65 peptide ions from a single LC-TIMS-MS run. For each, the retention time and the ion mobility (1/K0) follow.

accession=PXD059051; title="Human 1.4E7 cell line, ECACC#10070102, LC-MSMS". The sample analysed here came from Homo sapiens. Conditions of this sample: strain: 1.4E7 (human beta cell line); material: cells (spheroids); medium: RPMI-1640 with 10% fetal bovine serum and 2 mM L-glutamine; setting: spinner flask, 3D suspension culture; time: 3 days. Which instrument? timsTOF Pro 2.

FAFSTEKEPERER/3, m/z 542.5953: 12.0 min, 1/K0 0.840
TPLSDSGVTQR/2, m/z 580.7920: 11.1 min, 1/K0 0.869
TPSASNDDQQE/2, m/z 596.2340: 5.3 min, 1/K0 0.851
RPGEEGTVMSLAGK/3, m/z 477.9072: 16.5 min, 1/K0 0.797
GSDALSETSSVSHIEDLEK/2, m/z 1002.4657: 24.6 min, 1/K0 1.208
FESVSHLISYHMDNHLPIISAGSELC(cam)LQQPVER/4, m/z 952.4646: 35.6 min, 1/K0 1.122
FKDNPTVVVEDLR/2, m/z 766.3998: 25.1 min, 1/K0 1.032
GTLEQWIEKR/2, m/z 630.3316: 25.7 min, 1/K0 0.945
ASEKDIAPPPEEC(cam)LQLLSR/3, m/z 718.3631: 29.6 min, 1/K0 0.880
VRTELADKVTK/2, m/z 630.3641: 7.6 min, 1/K0 0.935
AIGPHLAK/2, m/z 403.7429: 8.4 min, 1/K0 0.761
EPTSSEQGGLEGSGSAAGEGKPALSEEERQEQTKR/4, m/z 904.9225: 11.3 min, 1/K0 1.101
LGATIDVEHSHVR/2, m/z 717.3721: 12.3 min, 1/K0 1.015
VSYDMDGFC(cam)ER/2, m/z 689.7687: 22.9 min, 1/K0 0.946
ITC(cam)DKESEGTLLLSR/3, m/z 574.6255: 19.3 min, 1/K0 0.857
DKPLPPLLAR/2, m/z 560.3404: 23.1 min, 1/K0 0.874
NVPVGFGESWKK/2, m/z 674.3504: 20.8 min, 1/K0 0.982
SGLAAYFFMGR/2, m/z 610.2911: 38.2 min, 1/K0 0.914
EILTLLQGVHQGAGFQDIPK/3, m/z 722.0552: 35.7 min, 1/K0 0.993
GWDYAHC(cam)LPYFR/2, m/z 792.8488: 32.9 min, 1/K0 1.059
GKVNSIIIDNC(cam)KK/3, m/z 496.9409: 10.0 min, 1/K0 0.771
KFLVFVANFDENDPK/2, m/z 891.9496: 33.5 min, 1/K0 1.126
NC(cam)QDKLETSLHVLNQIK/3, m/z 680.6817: 27.4 min, 1/K0 0.968
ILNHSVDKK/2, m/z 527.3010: 4.7 min, 1/K0 0.835
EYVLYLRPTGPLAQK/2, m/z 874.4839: 30.0 min, 1/K0 1.119
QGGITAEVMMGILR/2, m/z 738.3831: 39.7 min, 1/K0 0.999
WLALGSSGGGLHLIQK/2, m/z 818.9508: 32.1 min, 1/K0 1.163
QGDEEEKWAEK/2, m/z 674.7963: 8.8 min, 1/K0 0.956
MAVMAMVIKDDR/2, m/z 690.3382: 27.2 min, 1/K0 1.029
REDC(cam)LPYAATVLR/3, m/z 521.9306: 26.0 min, 1/K0 0.818
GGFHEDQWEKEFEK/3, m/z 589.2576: 22.5 min, 1/K0 0.843
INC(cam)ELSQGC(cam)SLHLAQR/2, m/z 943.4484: 18.9 min, 1/K0 1.164
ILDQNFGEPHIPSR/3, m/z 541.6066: 23.1 min, 1/K0 0.860
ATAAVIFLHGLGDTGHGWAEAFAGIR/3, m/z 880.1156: 40.9 min, 1/K0 1.031
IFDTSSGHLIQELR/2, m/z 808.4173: 28.9 min, 1/K0 1.095
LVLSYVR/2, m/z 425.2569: 22.8 min, 1/K0 0.786
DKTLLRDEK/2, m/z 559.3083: 6.3 min, 1/K0 0.882
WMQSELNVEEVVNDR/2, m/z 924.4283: 33.0 min, 1/K0 1.128
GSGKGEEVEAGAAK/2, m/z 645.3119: 4.9 min, 1/K0 0.913
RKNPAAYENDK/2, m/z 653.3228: 4.6 min, 1/K0 0.903
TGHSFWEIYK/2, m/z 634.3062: 26.7 min, 1/K0 0.925
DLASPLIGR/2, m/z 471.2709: 25.8 min, 1/K0 0.782
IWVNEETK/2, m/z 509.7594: 14.4 min, 1/K0 0.833
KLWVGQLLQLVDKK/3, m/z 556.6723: 37.4 min, 1/K0 0.808
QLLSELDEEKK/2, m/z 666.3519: 17.6 min, 1/K0 0.967
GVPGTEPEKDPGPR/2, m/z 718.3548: 8.0 min, 1/K0 1.033
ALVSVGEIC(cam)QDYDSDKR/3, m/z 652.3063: 25.0 min, 1/K0 0.874
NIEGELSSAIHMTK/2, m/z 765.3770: 30.2 min, 1/K0 1.099
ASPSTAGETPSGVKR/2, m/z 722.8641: 6.4 min, 1/K0 0.983
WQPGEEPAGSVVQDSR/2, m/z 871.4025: 19.7 min, 1/K0 1.039
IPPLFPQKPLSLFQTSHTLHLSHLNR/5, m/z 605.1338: 33.3 min, 1/K0 0.901
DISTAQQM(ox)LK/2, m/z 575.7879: 12.9 min, 1/K0 0.906
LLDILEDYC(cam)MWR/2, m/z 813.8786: 42.1 min, 1/K0 1.044
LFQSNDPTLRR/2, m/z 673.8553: 13.5 min, 1/K0 0.973
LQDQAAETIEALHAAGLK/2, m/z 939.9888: 32.2 min, 1/K0 1.217
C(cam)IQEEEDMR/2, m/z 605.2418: 11.9 min, 1/K0 0.878
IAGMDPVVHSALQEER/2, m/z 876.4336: 23.3 min, 1/K0 1.112
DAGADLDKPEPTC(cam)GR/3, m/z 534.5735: 9.8 min, 1/K0 0.812
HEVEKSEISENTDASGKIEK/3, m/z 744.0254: 7.8 min, 1/K0 0.981
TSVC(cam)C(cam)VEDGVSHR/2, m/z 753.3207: 10.5 min, 1/K0 0.998
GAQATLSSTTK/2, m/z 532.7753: 7.0 min, 1/K0 0.817
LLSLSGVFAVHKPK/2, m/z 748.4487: 29.6 min, 1/K0 1.129
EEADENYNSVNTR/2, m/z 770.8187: 13.4 min, 1/K0 1.000
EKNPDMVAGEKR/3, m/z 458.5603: 5.6 min, 1/K0 0.758
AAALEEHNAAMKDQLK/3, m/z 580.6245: 10.4 min, 1/K0 0.849